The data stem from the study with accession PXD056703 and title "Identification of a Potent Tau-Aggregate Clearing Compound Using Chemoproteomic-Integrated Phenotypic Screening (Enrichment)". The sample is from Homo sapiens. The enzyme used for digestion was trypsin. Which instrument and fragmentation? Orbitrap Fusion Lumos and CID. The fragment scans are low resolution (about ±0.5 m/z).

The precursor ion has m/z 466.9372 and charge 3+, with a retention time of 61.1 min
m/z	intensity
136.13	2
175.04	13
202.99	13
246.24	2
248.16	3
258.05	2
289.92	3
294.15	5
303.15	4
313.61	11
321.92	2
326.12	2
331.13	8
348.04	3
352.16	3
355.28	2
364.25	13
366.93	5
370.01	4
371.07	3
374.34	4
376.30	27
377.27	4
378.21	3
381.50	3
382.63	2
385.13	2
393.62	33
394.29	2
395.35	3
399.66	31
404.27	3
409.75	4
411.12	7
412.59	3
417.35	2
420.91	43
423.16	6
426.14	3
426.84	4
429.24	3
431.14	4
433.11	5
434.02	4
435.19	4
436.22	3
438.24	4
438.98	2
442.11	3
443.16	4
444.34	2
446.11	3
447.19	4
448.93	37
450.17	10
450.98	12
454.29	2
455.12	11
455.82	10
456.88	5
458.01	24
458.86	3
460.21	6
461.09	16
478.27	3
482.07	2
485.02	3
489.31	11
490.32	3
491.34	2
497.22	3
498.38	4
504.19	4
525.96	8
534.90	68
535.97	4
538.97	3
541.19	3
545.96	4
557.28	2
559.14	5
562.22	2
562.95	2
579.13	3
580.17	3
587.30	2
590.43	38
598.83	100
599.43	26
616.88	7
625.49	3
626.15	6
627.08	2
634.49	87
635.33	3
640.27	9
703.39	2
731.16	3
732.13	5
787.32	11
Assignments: 175.04 a2+, 202.99 b2+, 313.61 y3++, 331.13 b3+, 364.25 y4++, 376.30 y1+, 377.27 y1+ isotope, 399.66 y8+++, 420.91 y5++, 455.82 b8++, 460.21 b4+, 461.09 prec-H2O+++, 489.31 y2+, 490.32 y2+ isotope, 534.90 y7++, 559.14 b5+, 598.83 y8++, 634.49 y9++
Candidate peptides:
#1 MAQEVLTHLK[+229.1629] (prob. 99%)
Modified residues: a TMT 6/10/11-plex tag on K10
Formula: C59[13C]4H108N15[15N]O17S
Calculated monoisotopic mass: 1397.7904 Da
Mass error: -0.4 ppm
Bond coverage: 9 of 9
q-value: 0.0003
Protein match: Exportin-1 (XPO1, O14980)
Residues: 45-54
Protein's organism: Homo sapiens
Neutral mass: 1397.790 Da